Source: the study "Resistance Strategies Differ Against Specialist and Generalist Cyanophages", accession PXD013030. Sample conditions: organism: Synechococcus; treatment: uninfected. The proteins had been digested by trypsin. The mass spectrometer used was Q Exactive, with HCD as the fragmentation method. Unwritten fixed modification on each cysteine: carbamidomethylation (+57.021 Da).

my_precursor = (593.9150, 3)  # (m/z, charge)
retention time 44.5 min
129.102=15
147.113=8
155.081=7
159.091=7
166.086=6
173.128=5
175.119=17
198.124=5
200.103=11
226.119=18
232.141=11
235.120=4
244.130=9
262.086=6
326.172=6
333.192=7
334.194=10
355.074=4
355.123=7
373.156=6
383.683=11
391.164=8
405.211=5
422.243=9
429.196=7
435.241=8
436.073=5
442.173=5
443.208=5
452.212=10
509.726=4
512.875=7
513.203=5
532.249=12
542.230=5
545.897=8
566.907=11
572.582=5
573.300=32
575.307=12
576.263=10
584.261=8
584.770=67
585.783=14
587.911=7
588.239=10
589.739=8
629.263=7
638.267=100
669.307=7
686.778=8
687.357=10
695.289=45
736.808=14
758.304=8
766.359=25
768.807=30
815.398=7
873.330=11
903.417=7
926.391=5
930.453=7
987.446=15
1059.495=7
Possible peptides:
1) GSVM[+15.9949]NPCDHPHGGGEGR, probability 99%
Modified residues: oxidation on M4
Molecular formula: C69H106N26O26S2
Theoretical neutral mass: 1778.7213 Da
Mass error: +1.0 ppm
Intensity explained: 53%
Cleavages seen: 12 of 16
Observed mass: 1778.723 Da
Residues whose order the peaks leave open: G1-S2, G12-E15
Assignments:
| m/z | ion |
|---|---|
| 175.119 | y1 |
| 232.141 | y2 |
| 532.249 | y6 |
| 669.307 | y7 |
| 766.359 | y8 |
| 383.683 | y8^2 |
| 903.417 | y9 |
| 452.212 | y9^2 |
| 509.726 | y10^2 |
| 589.739 | y11^2 |
| 638.267 | y12^2 |
| 695.289 | y13^2 |
| 768.807 | y14^2 |
| 512.875 | y14^3 |
| 545.897 | y15^3 |
| 244.130 | b3 |
| 391.164 | b4 |
| 443.208 | y9-H2O^2 |
| 629.263 | y12-H2O^2 |
| 686.778 | y13-NH3^2 |
| 736.808 | y14-CH4SO^2 |
| 226.119 | b3-H2O |
| 373.156 | b4-H2O |
| 572.582 | p-CH4SO^3 |
| 587.911 | p-H2O^3 |
| 588.239 | p-NH3^3 |
| 235.120 | int. HP |
| 262.086 | int. M[+15.9949]N |
| 429.196 | int. HPHG |